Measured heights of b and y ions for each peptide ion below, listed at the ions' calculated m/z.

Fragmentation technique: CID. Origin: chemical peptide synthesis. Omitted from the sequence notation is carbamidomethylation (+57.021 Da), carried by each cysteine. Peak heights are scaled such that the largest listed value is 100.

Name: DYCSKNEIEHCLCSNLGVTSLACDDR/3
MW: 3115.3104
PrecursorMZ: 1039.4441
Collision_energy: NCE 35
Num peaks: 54
290.146 2 y2
375.166 3 y6^2+
384.653 1 b6^2+
405.173 4 y3
439.128 7 b3
505.716 1 b8^2+
518.740 1 y9^2+
526.160 5 b4
565.203 13 y4
603.793 2 y11^2+
636.241 28 y5
638.767 8 b10^2+
654.255 4 b5
660.814 3 y12^2+
704.330 3 y13^2+
718.782 7 b11^2+
749.325 21 y6
768.298 7 b6
775.324 6 b12^2+
784.346 4 y14^2+
836.357 34 y7
840.888 3 y15^2+
855.339 14 b13^2+
897.341 8 b7
898.855 9 b14^2+
920.903 6 y16^2+
937.404 81 y8
955.877 19 b15^2+
989.432 35 y17^2+
1010.425 14 b8
1012.419 76 b16^2+
1053.954 3 y18^2+
1090.464 42 b18^2+
1093.494 100 y10
1110.496 8 y19^2+
1139.467 10 b9
1140.988 14 b19^2+
1175.017 1 y20^2+
1184.504 12 b20^2+
1206.578 21 y11
1232.038 9 y21^2+
1241.046 12 b21^2+
1276.526 21 b10
1296.086 4 y22^2+
1320.621 12 y12
1339.602 6 y23^2+
1356.580 8 b23^2+
1407.653 23 y13
1414.093 7 b24^2+
1436.557 4 b11
1549.641 5 b12
1567.684 14 y14
1680.768 6 y15
1840.799 3 y16

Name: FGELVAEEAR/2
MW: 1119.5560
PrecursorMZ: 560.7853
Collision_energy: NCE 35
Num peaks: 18
175.119 1 y1
205.097 7 b2
246.156 7 y2
334.140 18 b3
375.199 11 y3
447.224 26 b4
458.740 3 y8^2+
504.241 24 y4
546.292 39 b5
575.278 100 y5
617.329 11 b6
674.347 54 y6
746.372 5 b7
787.431 22 y7
875.415 4 b8
916.473 4 y8
946.452 3 b9
973.495 3 y9

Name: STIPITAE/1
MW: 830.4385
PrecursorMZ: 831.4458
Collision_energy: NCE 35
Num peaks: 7
320.145 3 y3
399.224 2 b4
512.308 11 b5
530.282 100 y5
613.356 7 b6
643.366 5 y6
684.393 10 b7

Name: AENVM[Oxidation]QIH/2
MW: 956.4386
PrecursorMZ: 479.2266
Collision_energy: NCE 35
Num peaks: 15
156.077 10 y1
201.087 35 b2
269.161 8 y2
315.130 20 b3
322.165 3 y5^2+
379.187 100 y6^2+
397.219 24 y3
414.198 28 b4
443.708 10 y7^2+
544.255 95 y4
561.234 16 b5
643.323 32 y5
689.292 5 b6
757.366 96 y6
802.376 13 b7

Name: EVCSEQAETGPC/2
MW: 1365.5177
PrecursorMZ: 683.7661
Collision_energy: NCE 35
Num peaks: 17
276.101 24 y2
333.123 27 y3
389.149 5 b3
434.170 63 y4
476.181 1 b4
563.213 71 y5
605.224 27 b5
634.250 100 y6
733.282 67 b6
762.309 34 y7
804.319 72 b7
891.351 2 y8
933.362 65 b8
978.383 5 y9
1034.410 43 b9
1091.431 19 b10
1188.484 6 b11

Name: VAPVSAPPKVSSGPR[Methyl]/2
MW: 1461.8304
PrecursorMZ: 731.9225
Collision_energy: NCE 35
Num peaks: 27
268.166 1 b3
286.187 1 y2
343.209 1 y3
367.234 1 b4
421.248 1 y8^2+
430.241 1 y4
454.266 3 b5
469.775 14 y9^2+
473.790 1 b10^2+
505.293 4 y10^2+
517.273 4 y5
525.303 9 b6
548.809 6 y11^2+
589.332 3 b13^2+
598.343 3 y12^2+
616.341 4 y6
637.859 3 b14^2+
646.870 100 y13^2+
682.388 8 y14^2+
841.489 5 y8
938.542 65 y9
1009.579 9 y10
1096.611 9 y11
1120.636 1 b12
1195.679 4 y12
1274.710 1 b14
1292.732 1 y13

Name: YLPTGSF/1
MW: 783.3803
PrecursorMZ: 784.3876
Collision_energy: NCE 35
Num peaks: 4
475.255 2 b4
508.240 100 y5
532.277 5 b5
619.309 14 b6